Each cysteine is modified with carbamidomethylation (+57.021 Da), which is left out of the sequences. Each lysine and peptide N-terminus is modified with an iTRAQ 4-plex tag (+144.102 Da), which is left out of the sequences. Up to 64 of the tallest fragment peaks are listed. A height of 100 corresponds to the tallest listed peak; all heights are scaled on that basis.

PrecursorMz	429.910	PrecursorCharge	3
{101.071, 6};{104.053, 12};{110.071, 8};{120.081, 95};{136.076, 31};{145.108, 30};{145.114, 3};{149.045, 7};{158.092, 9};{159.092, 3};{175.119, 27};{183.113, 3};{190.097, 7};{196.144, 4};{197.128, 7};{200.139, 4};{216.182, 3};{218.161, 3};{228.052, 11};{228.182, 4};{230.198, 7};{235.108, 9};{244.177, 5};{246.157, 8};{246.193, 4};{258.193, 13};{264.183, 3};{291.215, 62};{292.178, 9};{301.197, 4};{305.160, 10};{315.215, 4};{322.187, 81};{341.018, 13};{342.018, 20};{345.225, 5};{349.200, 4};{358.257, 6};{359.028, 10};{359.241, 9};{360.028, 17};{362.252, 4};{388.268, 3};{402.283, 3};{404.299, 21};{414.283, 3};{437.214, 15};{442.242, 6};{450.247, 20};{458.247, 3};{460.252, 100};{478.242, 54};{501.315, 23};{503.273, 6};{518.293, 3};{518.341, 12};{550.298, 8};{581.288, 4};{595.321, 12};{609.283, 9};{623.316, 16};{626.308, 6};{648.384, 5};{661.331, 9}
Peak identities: y1 +K (291.215) | y2 +I (404.299) | y3 +N (518.341) | b1 +L (258.193) | b2 +S (345.225) | b3 +D (460.252) | b4 +Y (623.316) | y3-NH3 (501.315) | y4-NH3 (648.384) | b3-H2O (442.242) | a1 (230.198) | a4 (595.321) | F immonium (120.081) | Y immonium (136.076) | cleaved tag (145.108)
Match: LSDYFNIK (prob. 0.99)
Monoisotopic mass: 1286.7114 Da
Share of listed intensity explained: 47%
Protein's organism: Mus musculus
Precursor neutral mass: 1286.708 Da
Stretches of unproven order: none

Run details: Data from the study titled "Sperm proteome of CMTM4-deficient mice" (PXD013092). Sample: Mus musculus. Sample details: material: sperm; itraq mix: Cmtm4 knockout and wild type. The protease used was trypsin. What were the spectra measured on? Q Exactive.